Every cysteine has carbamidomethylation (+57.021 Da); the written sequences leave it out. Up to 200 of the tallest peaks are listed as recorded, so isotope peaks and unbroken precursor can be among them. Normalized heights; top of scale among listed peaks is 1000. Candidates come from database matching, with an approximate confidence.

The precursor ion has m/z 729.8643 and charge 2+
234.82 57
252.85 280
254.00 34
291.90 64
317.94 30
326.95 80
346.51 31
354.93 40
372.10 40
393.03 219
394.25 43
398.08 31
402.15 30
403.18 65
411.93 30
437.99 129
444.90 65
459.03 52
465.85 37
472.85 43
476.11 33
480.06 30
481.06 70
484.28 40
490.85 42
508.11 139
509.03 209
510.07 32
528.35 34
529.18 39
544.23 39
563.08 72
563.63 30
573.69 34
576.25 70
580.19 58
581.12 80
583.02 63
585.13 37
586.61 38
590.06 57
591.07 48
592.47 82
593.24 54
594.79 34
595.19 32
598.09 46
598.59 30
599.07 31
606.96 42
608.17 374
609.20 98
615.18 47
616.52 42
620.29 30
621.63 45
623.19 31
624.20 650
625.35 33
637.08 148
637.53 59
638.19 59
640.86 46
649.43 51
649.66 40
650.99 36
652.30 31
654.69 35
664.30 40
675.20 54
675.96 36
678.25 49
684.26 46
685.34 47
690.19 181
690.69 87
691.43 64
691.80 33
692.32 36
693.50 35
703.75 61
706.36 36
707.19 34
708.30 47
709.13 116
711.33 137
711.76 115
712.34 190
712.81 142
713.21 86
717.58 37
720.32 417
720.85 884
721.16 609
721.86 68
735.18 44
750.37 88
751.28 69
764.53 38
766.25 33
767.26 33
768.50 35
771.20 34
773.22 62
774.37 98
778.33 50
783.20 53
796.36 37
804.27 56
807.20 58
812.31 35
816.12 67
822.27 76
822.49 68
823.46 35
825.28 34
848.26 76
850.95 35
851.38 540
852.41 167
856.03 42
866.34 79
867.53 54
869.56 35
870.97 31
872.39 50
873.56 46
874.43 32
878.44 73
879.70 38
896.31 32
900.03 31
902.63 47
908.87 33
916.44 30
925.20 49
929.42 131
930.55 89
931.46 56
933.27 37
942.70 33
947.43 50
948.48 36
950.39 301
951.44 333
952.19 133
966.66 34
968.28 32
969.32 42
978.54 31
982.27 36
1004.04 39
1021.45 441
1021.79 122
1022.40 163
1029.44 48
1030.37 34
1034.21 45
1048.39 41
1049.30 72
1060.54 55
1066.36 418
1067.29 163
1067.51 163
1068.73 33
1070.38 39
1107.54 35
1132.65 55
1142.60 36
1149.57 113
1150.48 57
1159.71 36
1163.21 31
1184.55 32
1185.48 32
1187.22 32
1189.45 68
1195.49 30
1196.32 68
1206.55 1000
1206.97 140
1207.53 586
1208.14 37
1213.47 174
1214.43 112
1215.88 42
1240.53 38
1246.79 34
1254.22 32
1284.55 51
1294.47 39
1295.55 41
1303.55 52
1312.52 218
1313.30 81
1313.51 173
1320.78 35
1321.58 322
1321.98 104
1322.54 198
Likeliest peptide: HDGQAVTIEDFVK
Certainty: 99%
Molecular formula: C64H99N17O22
Calculated mass: 1457.7151 Da
Bond coverage: 12 of 12
Peak labels: 393.03 (y3); 508.11 (y4); 637.08 (y5); 750.37 (y6); 851.38 (y7); 950.39 (y8); 1021.45 (y9); 1149.57 (y10); 1206.55 (y11); 1321.58 (y12); 252.85 (b2); 437.99 (b4); 509.03 (b5); 608.17 (b6); 709.13 (b7); 822.27 (b8); 951.44 (b9); 1066.36 (b10); 1213.47 (b11); 1312.52 (b12); 1303.55 (y12-H2O); 804.27 (b8-H2O); 1048.39 (b10-H2O); 1294.47 (b12-H2O); 720.85 (precursor-H2O²⁺); 510.07 (b5+i); 609.20 (b6+i); 852.41 (y7+i); 1067.29 (b10+i); 1150.48 (y10+i); 1214.43 (b11+i)

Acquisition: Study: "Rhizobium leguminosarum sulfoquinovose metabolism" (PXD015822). Organism: Rhizobium cf. leguminosarum. Sample conditions: material: whole cell lysate; treatment: sulfoquinovose. The proteins had been digested by trypsin. Precursors were fragmented using CID; instrument: LTQ Orbitrap Elite. The fragment scans are low resolution (about ±0.5 m/z).